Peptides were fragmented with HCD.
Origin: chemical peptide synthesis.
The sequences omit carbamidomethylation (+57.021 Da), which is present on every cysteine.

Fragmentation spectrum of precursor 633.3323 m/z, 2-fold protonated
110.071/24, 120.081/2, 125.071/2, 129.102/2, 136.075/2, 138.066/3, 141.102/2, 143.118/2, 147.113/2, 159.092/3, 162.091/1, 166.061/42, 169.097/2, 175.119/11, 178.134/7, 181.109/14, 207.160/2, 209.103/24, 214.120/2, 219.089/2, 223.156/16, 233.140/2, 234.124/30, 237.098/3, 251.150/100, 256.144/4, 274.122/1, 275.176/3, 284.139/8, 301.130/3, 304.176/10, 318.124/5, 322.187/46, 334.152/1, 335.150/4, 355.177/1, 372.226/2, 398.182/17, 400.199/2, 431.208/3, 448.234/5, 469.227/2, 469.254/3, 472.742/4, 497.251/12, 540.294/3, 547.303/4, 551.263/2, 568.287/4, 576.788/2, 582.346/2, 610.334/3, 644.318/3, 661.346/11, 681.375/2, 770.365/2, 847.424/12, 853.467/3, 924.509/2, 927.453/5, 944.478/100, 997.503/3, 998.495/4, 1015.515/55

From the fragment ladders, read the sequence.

Charge 2+ and m/z 633.3323 put the neutral mass of the precursor at 1264.650 Da.

The y-ion series, read from the C-terminus, with a start of 19.018 (water plus a proton):
y1 175.119: +156.101 = R
y2 335.150: +160.031 = C(+57.02)
y3 448.234: +113.084 = L/I
y4 547.303: +99.069 = V
y5 661.346: +114.043 = N
y6 847.424: +186.078 = W
y7 944.478: +97.054 = P
y8 1015.515: +71.037 = A
The whole peptide (MH+) lies 250.14 above the last y ion, matching a gap that fits H + L/I (order open)

From the N-terminus, the b series, with one proton (1.007) as its origin:
b2 251.150: +250.143 = a gap that fits H + L/I (order open)
b3 322.187: +71.037 = A

What the steps support is (250.143 Da)APWNVLCR; they leave the rest open. Each L may be isoleucine.

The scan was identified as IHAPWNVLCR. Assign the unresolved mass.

IH accounts for the 250.143 gap (calc. 250.143).
Total: 1264.650 Da calculated, 1264.650 Da from the precursor.

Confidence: confident, 99%
Identified fragments:
mz,ion
944.478,y7
251.150,b2
1015.515,y8
322.187,b3
110.071,Imm-H
209.103,internal HA
398.182,internal PWN
223.156,a2
181.109,internal HA-CO
847.424,y6
497.251,internal PWNV
175.119,y1
661.346,y5
304.176,b3-H2O
284.139,internal PW
448.234,y3
318.124,y2-NH3
927.453,y7-NH3
256.144,internal PW-CO
998.495,y8-NH3
547.303,y4
472.742,y7²⁺
335.150,y2
644.318,y5-NH3
159.092,Imm-W
610.334,internal PWNVL
431.208,y3-NH3
301.130,internal WN
141.102,internal AP-CO
169.097,internal AP
400.199,internal WNV
770.365,internal PWNVLC
576.788,y9²⁺
233.140,b2-H2O
214.120,internal NV
274.122,internal LC
355.177,internal APW